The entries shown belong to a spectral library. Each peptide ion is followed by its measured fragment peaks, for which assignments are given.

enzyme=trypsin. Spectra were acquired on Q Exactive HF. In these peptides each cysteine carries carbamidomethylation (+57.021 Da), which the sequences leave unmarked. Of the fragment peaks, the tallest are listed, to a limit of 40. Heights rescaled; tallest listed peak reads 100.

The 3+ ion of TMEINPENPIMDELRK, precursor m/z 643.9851
157.0971 = 91
159.0915 = 12
175.0864 = 34
197.1282 = 15
205.1005 = 100 (a2+)
212.1033 = 12 (int. NP)
215.1387 = 24
225.1243 = 13
227.1027 = 23 (int. PE)
233.0953 = 56 (b2+)
306.1598 = 25
334.1547 = 23
341.1453 = 42 (int. NPE)
362.1378 = 41 (b3+)
430.2408 = 55
501.2740 = 14 (y8++)
545.3454 = 14 (y4+)
558.2996 = 20 (y9++)
624.3185 = 12
628.7671 = 12
660.3700 = 15 (y5+)
662.3210 = 13
663.3215 = 21
671.3444 = 76 (y11++)
673.8536 = 11
685.3138 = 22
715.3748 = 17
719.8576 = 11 (y12-NH3++)
728.3670 = 28 (y12++)
734.8477 = 12
776.4067 = 17
790.3620 = 12
791.4065 = 48 (y6+)
799.3637 = 26
849.4379 = 14 (y14++)
852.4345 = 15
1001.5438 = 87 (y8+)
1115.5856 = 31 (y9+)
1341.6779 = 27 (y11+)
1342.7008 = 14
How sure: 0.99